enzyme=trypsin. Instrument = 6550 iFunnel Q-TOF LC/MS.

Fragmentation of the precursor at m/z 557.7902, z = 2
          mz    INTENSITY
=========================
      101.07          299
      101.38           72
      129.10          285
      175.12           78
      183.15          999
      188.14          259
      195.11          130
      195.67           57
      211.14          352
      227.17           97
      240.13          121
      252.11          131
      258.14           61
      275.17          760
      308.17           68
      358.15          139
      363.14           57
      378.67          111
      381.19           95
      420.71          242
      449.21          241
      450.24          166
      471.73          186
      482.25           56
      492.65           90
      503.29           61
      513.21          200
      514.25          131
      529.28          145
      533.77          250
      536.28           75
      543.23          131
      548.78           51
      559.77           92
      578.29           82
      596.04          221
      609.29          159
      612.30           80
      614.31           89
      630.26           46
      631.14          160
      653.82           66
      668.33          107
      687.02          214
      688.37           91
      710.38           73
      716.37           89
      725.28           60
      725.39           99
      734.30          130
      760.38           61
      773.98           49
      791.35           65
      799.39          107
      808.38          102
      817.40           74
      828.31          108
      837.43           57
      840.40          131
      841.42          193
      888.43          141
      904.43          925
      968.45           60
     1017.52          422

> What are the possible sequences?
PLSEGQLDQK (prob. 99%)

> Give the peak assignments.
a2 (183.15) | y8 (904.43) | y2 (275.17) | y9 (1017.52) | b2 (211.14) | immonium Q (101.07) | y1-18 (129.10) | b8 (840.40) | y7-18 (799.39) | b7 (725.39) | y6 (688.37) | y5-17 (614.31) | b6 (612.30) | y7 (817.40) | y4 (503.29) | y2-17 (258.14) | precursor-18^2+ (548.78)

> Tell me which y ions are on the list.
y2, y4, y6, y7, y8 and y9.

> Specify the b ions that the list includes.
b2, b6, b7 and b8.

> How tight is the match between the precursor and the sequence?
The deviation from the calculated m/z of 557.7906 is -0.7 ppm.